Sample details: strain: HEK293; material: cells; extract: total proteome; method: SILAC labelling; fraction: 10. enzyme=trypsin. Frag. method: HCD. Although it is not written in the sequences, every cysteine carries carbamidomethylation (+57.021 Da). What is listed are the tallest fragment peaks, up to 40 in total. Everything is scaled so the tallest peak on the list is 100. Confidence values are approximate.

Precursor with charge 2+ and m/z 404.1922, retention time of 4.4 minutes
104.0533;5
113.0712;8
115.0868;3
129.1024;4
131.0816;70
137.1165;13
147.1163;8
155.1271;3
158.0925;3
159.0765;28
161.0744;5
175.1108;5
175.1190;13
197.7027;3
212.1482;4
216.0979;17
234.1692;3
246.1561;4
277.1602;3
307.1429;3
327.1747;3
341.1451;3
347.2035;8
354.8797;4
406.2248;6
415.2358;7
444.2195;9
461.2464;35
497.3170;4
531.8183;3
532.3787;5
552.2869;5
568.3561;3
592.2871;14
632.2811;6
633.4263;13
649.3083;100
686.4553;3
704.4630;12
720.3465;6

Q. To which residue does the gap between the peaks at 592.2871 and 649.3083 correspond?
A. The spacing comes out at 57.0212. That corresponds to glycine (G), residue mass 57.0215.

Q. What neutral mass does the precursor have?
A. 806.370 Da, the result of (m/z minus 1.00728) times 2.

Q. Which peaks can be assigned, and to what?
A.
104.05: imm. M
131.08: a2
158.09: y1-NH3
159.08: b2
175.12: y1
216.10: b3
246.16: y2
347.20: y3
444.22: y4-NH3
461.25: y4
592.29: y5
632.28: y6-NH3
649.31: y6
720.35: y7

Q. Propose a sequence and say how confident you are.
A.
- SAGMNTAR - near certain

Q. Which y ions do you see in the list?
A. y1, y2, y3, y4, y5, y6 and y7.